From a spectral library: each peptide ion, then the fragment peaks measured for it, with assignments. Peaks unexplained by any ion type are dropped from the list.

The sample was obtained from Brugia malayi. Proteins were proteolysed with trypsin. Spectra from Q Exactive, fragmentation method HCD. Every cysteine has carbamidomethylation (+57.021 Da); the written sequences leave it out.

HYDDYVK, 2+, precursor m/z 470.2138
110.0707	999	immonium H
129.1013	184	y1-H2O
130.0853	274	y1-NH3
136.0746	531	immonium Y
147.1116	215	y1
231.0591	13	int. DD
246.1792	46	y2
251.1006	66	int. YD-CO
273.1322	220	a2
279.0950	58	int. YD
301.1269	224	b2
394.1211	155	int. YDD
398.1425	109	b3-H2O
409.2411	43	y3
416.1528	64	b3
513.1686	30	b4-H2O
524.2668	19	y4
531.1790	245	b4
557.1827	14	int. YDDY
639.2925	41	y5
666.2459	80	a5
694.2406	136	b5
765.3128	25	a6
793.3084	45	b6
802.3543	83	y6
Conf.: almost certain

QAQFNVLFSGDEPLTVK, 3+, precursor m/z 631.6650
101.0708	99	a1
102.0548	28	immonium E
120.0805	999	immonium F
129.1016	34	y1-H2O
130.0860	43	y1-NH3
145.0601	31	int. SG
147.1120	97	y1
183.0755	30	b2-NH3
183.1483	106	int. PL-CO
200.1021	45	b2
211.1431	50	int. PL
246.1802	34	y2
262.1172	45	int. FN
276.1327	101	int. QF
310.1505	29	b3-H2O
311.1330	121	b3-NH3
347.2257	33	y3
390.1739	37	int. QFN
557.3608	84	y5
571.2619	35	b5-H2O
589.2692	42	b5
670.3285	29	b6-H2O
671.3132	134	b6-NH3
688.3351	124	b6
801.4252	125	b7
858.4501	108	y8
945.4816	154	y9
1092.5469	119	b10
Conf.: almost certain

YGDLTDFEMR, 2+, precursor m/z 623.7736
102.0552	28	immonium E
104.0531	31	immonium M
112.0870	31	immonium R-NH3
120.0807	260	immonium F
136.0755	999	immonium Y
158.0921	79	y1-NH3
175.1187	178	y1
187.1439	54	int. LT-CO
193.0969	58	a2
197.1280	19	int. LT-H2O
201.1230	116	int. DL-CO
215.1387	37	int. LT
217.0814	32	int. TD
221.0917	109	b2
229.1179	43	int. DL
235.1075	56	int. DF-CO
249.1230	27	int. FE-CO
263.1024	27	int. DF
277.1179	42	int. FE
289.1322	43	y2-NH3
306.1587	163	y2
336.1181	246	b3
392.1430	20	int. DFE
435.2016	31	y3
582.2693	166	y4
697.2952	127	y5
798.3430	250	y6
911.4271	86	y7
1026.4557	75	y8
1083.4768	89	y9
Conf.: almost certain

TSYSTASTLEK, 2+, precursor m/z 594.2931
129.1017	108	y1-H2O
130.0855	88	y1-NH3
136.0749	999	immonium Y
145.0968	17	int. TA-CO
147.1118	80	y1
161.0913	259	a2
171.0752	116	b2-H2O
173.0912	23	int. TA
189.0859	245	b2
197.1272	18	int. TL-H2O
215.1375	30	int. TL
223.1063	141	int. SY-CO
233.0910	30	int. SY-H2O
242.1122	90	int. STA-H2O
251.1009	36	int. SY
258.1428	69	y2-H2O
260.1234	21	int. STA
276.1533	24	y2
334.1380	125	b3-H2O
366.1966	29	y7-H2O++
389.2364	64	y3
490.2830	21	y4
577.3158	100	y5
648.3526	96	y6
749.3980	151	y7
836.4304	298	y8
999.4922	190	y9
Conf.: almost certain